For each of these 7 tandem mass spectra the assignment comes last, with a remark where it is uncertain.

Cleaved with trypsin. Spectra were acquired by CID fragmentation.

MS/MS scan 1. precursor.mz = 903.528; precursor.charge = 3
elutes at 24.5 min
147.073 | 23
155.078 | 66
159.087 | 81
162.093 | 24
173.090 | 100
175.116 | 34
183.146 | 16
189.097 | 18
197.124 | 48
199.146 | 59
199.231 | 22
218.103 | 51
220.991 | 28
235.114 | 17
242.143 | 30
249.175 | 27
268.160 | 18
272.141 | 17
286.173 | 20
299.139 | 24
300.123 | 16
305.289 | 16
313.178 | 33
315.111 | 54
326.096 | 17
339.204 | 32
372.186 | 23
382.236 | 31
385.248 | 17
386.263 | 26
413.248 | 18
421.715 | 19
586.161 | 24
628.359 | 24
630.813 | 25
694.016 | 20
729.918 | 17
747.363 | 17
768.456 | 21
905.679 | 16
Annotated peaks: y1 (175.12); b2 (173.09); b3 (286.17); b4 (385.25); b7 (628.36); y4-NH3^2 (249.18); b2-H2O (155.08); b3-H2O (268.16); internal-GLA (242.14); internal-IQA (313.18); internal-PGLA (339.20)
Rank 1: TALVSGVIQALPVPGLAAAYDDALLIR as its M+1 isotope (0.60) / another sequence or form (0.40)

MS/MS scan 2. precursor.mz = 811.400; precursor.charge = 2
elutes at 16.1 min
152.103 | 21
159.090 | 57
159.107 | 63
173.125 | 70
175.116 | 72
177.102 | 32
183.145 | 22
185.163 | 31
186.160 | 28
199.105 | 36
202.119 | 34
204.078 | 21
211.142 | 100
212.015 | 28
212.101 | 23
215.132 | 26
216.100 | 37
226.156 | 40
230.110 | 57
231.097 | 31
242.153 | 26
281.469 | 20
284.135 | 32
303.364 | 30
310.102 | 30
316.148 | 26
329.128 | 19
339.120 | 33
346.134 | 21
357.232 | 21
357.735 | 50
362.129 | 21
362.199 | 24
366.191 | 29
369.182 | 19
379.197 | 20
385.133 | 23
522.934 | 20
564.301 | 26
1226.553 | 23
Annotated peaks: y1 (175.12); b3 (230.11); b3-H2O (212.10); b12-H2O (1226.55); a3 (202.12); imm W (159.09)
Rank 1: AASLDASEEALWTTR as its M+1 isotope (0.60) / another sequence or form (0.40)

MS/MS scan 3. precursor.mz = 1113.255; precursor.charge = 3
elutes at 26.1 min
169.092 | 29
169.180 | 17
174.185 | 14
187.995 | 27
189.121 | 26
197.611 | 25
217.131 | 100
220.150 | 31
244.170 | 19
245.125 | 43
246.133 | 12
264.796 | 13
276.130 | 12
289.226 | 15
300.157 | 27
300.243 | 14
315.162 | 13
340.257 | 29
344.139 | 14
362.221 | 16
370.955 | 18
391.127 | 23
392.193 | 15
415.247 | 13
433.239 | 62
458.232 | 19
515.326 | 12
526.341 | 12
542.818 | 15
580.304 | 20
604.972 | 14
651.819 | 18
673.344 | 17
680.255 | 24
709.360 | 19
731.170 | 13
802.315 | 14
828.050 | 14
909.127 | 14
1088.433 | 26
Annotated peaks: y2 (189.12); y4 (433.24); y5 (580.30); b12^2 (651.82)
Rank 1: LSREEGTSLSLENLSLNPYEGLLLQFPFVA as its M+1 isotope (0.25) / LSREEGTSLSLEN[+0.9840]LSLNPYEGLLLQFPFVA (0.15) / LSREEGTSLSLENLSLN[+0.9840]PYEGLLLQFPFVA (0.15) / LSREEGTSLSLENLSLNPYEGLLLQ[+0.9840]FPFVA (0.05) / another sequence or form (0.40)
Deamidation and a 13C precursor both add about 1 Da.

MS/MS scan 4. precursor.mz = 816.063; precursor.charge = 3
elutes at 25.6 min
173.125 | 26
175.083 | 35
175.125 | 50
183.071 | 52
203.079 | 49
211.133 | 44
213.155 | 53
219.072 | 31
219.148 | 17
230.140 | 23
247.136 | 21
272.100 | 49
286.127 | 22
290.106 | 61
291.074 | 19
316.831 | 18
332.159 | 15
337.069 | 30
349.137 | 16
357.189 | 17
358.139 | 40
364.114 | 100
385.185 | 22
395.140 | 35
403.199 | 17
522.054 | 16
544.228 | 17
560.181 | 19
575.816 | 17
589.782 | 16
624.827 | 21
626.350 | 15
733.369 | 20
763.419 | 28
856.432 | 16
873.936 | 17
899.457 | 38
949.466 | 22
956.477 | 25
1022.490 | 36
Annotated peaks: y1 (175.13); y11^2 (624.83); y16^2 (899.46); y17^2 (956.48); b2 (203.08); b3 (290.11); b4 (403.20); b3-H2O (272.10); b4-H2O (385.19); a2 (175.08); internal-MSI (332.16)
Rank 1: AMSIMNSFVTDIFERIAGEASR as its M+1 isotope (0.80) / AMSIMN[+0.9840]SFVTDIFERIAGEASR (0.05)
Deamidation and a 13C precursor both add about 1 Da.

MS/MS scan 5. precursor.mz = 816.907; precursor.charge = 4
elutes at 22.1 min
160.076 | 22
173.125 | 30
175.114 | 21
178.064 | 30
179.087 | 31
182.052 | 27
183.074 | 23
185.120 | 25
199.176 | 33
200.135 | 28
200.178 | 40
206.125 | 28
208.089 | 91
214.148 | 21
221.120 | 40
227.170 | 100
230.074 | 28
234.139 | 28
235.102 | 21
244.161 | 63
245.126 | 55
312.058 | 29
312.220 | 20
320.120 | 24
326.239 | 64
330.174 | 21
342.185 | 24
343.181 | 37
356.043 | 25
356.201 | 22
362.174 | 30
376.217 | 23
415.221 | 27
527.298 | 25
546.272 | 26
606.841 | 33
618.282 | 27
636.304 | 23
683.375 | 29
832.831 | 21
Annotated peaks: y2 (244.16); y4 (415.22); y6^2 (330.17); b2 (227.17); b3 (326.24); a2 (199.18); internal-LVV (312.22); internal-FGD (320.12)
Rank 1: LLVVYPWTQRYFDSFGDLSSASAIMGNPK as its M+2 isotope (0.60) / another sequence or form (0.40)

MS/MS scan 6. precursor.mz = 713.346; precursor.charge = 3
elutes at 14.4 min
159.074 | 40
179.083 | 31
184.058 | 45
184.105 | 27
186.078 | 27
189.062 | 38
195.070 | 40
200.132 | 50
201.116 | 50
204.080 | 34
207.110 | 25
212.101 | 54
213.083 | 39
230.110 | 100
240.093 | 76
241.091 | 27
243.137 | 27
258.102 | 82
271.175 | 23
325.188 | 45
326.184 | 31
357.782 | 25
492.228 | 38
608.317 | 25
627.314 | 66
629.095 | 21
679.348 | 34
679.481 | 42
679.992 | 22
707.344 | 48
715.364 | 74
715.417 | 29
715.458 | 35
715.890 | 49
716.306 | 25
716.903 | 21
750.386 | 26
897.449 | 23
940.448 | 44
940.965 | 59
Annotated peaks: y5 (608.32); y6 (679.35); y7 (750.39); y8 (897.45); y17^2 (940.45); y17^3 (627.31); b2 (258.10); b2-H2O (240.09); b2-NH3 (241.09); a2 (230.11); precursor-NH3^3 (707.34); y17^2 13C (940.97)
Rank 1: QEPGSNQEIKEFAAGYNVR as its M+1 isotope (0.85) / another sequence or form (0.15)
Formula: C92H141N27O32
Share of listed intensity explained: 38%
Cleavages seen: 5 of 18

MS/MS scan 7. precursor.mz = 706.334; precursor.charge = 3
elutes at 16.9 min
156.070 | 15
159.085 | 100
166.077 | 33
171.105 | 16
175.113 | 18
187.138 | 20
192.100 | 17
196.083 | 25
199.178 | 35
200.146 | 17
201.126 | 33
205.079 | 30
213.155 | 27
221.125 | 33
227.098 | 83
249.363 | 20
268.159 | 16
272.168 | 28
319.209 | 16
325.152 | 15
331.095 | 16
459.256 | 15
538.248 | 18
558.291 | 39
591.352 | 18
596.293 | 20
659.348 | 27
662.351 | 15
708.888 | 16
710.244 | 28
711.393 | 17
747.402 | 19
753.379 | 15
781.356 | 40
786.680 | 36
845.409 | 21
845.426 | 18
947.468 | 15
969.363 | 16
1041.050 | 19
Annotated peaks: y1 (175.11); y5 (558.29); y6 (659.35); y7 (845.43); b5 (538.25); b7 (781.36)
Rank 1: HGETLGWPEYTWTPNTAR as its M+1 isotope (0.90)
Formula: C96H134N26O29
Share of listed intensity explained: 16%
Cleavages seen: 6 of 17